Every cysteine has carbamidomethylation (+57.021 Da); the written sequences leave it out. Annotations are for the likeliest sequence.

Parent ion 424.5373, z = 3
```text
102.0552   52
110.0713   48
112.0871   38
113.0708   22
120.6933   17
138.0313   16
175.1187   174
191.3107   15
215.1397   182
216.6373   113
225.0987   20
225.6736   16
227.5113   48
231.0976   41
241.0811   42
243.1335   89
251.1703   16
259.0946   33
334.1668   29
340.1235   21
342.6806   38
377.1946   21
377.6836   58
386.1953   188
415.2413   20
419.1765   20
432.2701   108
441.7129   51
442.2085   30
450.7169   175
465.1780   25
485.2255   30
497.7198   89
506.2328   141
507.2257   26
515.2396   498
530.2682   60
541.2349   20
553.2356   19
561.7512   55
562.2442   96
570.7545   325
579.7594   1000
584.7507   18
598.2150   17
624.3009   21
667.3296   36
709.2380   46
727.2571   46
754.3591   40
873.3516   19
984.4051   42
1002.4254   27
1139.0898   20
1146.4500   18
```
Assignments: imm. E (102.0552), imm. H (110.0713), imm. R-NH3 (112.0871), y1 (175.1187), a2 (215.1397), y3^2 (216.6373), internal SH (225.0987), internal EE-CO (231.0976), internal EE-H2O (241.0811), b2 (243.1335), internal EE (259.0946), y5-NH3^2 (334.1668), internal SHD (340.1235), y5^2 (342.6806), y6-H2O^2 (377.1946), y6-NH3^2 (377.6836), y6^2 (386.1953), y3-NH3 (415.2413), y3 (432.2701), y7-H2O^2 (441.7129), y7-NH3^2 (442.2085), y7^2 (450.7169), y8-H2O^2 (506.2328), y8^2 (515.2396), y4-NH3 (530.2682), y9-H2O^2 (570.7545), y9^2 (579.7594), y5-NH3 (667.3296), y6-NH3 (754.3591)
First choice: IEEESHDTRR
Probability: 0.99
Modified residues: none | Mass error: -0.1 ppm | Intensity explained: 82% | From protein: NADH-cytochrome b5 reductase 2 (MCR1, P36060) | Observed mass: 1270.590 Da

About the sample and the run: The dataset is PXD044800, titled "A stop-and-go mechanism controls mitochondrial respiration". Taxon: Saccharomyces cerevisiae. Recorded for this sample: material: mitochondria. The protein sample was treated with trypsin for digestion. The instrument used was Orbitrap Exploris 480.